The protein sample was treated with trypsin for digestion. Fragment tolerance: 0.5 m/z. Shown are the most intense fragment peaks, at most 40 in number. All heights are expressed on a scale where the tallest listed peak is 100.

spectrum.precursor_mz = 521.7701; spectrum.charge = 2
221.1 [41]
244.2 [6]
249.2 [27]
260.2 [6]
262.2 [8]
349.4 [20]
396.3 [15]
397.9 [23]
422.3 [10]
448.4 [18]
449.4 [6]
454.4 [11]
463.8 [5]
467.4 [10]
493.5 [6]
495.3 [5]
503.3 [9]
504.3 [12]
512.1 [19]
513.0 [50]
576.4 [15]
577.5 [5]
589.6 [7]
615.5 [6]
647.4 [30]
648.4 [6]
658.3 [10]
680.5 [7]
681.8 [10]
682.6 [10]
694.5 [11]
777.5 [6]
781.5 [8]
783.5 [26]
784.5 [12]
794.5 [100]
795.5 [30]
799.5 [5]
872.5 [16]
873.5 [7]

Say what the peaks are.
794.5 y7, 513.0 parent-H2O^2, 221.1 a2, 795.5 y7+i, 647.4 y6, 249.2 b2, 397.9 y7^2, 349.4 y3, 448.4 y4, 396.3 b3, 576.4 y5, 694.5 b6, 467.4 b4, 262.2 y2, 781.5 b7, 244.2 y2-H2O, 777.5 y7-NH3, 648.4 y6+i

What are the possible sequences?
TFFAQVSSR
Confidence in the match: almost certain, 99%

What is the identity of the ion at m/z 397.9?
m/z 397.9 is due to y7^2, that is, the last 7 residues (FAQVSSR), charge 2+.

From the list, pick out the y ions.
y2, y3, y4, y5, y6 and y7.

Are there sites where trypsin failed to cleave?
No missed cleavages.

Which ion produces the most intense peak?
The m/z 794.5 peak is y7, meaning the last 7 residues (FAQVSSR), charge 1+.